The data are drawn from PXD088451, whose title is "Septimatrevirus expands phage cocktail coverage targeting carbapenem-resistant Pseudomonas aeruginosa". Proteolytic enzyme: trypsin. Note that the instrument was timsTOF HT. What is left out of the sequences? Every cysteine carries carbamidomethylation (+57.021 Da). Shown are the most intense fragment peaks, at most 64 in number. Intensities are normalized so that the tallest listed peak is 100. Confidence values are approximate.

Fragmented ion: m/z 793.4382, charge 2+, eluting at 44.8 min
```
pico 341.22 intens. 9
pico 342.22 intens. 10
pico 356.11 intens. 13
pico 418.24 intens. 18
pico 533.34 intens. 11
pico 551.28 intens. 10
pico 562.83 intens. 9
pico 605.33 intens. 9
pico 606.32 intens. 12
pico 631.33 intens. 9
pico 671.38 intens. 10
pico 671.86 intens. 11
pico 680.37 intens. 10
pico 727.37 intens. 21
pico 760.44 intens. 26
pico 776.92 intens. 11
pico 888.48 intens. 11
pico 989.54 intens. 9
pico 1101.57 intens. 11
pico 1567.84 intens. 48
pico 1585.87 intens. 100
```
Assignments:
341.22  b3
418.24  y4
680.37  b6-H2O
760.44  y7
888.48  y8
989.54  y9
1585.87  prec
Sequence: VQLQQTQTQLATAR
Confidence in the match: highly likely
Not ruled out: none found
Monoisotopic mass: 1584.8584 Da | Mass error: +2.2 ppm | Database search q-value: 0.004 | Observed mass: 1584.862 Da | Residues the ladder does not order: V1-L3, T8-L10, A11-R14